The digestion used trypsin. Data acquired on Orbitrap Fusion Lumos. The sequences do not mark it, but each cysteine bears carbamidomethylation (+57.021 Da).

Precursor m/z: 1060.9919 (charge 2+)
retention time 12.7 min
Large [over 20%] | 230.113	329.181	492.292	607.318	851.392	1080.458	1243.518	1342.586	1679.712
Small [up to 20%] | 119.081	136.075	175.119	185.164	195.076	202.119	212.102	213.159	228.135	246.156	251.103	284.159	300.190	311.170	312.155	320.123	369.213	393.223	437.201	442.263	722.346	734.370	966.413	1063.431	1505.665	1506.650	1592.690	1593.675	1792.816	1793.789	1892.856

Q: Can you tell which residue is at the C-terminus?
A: Arginine (R).

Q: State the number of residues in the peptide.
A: Residue count: 18.

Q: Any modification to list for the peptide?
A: No, none to report.

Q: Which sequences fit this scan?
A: TQVLSSYVYNDEDDVFAR 99%

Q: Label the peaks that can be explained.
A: b2 = 230.113, y10 = 1243.518, b3 = 329.181, y11 = 1342.586, y4 = 492.292, y14 = 1679.712, y5 = 607.318, y7 = 851.392, y9 = 1080.458, y1 = 175.119, y8 = 966.413, y3 = 393.223, y13 = 1592.690, y6 = 722.346, y12 = 1505.665, y2 = 246.156, y15 = 1792.816, b4 = 442.263, int VL = 213.159, immonium Y = 136.075, int VLS = 300.190, b2-H2O = 212.102, y9-NH3 = 1063.431, b3-NH3 = 312.155, a2 = 202.119, b3-H2O = 311.170, int VL-CO = 185.164, int QV = 228.135, int SY = 251.103, int SSYV = 437.201

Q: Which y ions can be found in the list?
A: y1, y2, y3, y4, y5, y6, y7, y8, y9, y10, y11, y12, y13, y14 and y15.

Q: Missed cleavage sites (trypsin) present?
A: There are none.